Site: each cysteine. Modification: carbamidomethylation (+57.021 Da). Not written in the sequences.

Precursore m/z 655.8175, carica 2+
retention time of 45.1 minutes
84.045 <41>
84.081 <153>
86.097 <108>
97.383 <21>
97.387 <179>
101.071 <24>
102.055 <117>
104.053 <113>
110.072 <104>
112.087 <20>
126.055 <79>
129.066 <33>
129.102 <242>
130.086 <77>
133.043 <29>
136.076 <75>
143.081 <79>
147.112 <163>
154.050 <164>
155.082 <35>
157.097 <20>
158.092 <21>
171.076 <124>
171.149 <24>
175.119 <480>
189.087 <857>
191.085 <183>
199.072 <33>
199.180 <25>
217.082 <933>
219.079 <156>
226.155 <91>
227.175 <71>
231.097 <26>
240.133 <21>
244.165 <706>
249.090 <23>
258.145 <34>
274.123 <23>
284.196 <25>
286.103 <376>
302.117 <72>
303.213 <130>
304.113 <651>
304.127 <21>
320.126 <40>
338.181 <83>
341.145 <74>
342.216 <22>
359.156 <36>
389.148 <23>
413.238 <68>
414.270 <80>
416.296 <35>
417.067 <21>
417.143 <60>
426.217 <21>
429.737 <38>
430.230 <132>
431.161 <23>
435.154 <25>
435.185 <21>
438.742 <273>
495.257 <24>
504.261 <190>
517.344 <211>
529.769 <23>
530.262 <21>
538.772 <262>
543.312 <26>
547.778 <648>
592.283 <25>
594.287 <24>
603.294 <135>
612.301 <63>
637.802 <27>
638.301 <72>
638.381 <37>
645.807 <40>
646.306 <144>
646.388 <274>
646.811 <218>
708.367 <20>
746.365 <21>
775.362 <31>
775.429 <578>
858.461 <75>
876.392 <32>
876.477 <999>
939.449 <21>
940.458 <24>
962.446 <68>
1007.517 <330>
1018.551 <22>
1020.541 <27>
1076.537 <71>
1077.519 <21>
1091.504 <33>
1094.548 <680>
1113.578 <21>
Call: SESMTEETLKR (confidence 99%)
PTMs: none
Calculated monoisotopic mass: 1309.6184 Da
Precursor error: +1.6 ppm
Protein: Carbamoyl-phosphate synthase [ammonia], mitochondrial (CPS1, P31327)
Position in protein: 896-906
Neutral mass: 1309.620 Da
Peptide ends: one end was not made by the enzyme
Order taken from the database: none
Fragment ions: 84.05 [Imm-E-H2O] | 84.08 [Imm-K-NH3] | 86.10 [Imm-L/I] | 102.06 [Imm-E] | 104.05 [Imm-M] | 112.09 [Imm-R-NH3] | 158.09 [y1-NH3+] | 175.12 [y1+] | 189.09 [a2+] | 191.09 [int. SM-CO] | 199.07 [b2-H2O+] | 217.08 [b2+] | 219.08 [int. SM] | 231.10 [int. TE] | 286.10 [b3-H2O+] | 302.12 [int. SMT-H2O] | 303.21 [y2+] | 304.11 [b3+] | 320.13 [int. SMT] | 416.30 [y3+] | 417.14 [b4-H2O+] | 429.74 [y7-H2O++] | 430.23 [y7-NH3++] | 435.15 [b4+] | 438.74 [y7++] | 495.26 [y8-H2O++] | 504.26 [y8++] | 517.34 [y4+] | 538.77 [y9-H2O++] | 547.78 [y9++] | 603.29 [y10-H2O++] | 612.30 [y10++] | 646.39 [y5+] | 646.81 [prec-H2O++] | 775.43 [y6+] | 858.46 [y7-H2O+] | 876.48 [y7+] | 1007.52 [y8+] | 1076.54 [y9-H2O+] | 1077.52 [y9-NH3+] | 1094.55 [y9+]

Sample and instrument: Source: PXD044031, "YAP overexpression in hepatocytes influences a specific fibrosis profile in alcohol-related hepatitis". Taxonomy: Homo sapiens. Conditions of this sample: material: liver tissue; extract: insoluble fraction (RIPA pellet re-extraction). Protein cleavage by trypsin. Spectra were acquired by HCD fragmentation; the instrument was Q Exactive Plus.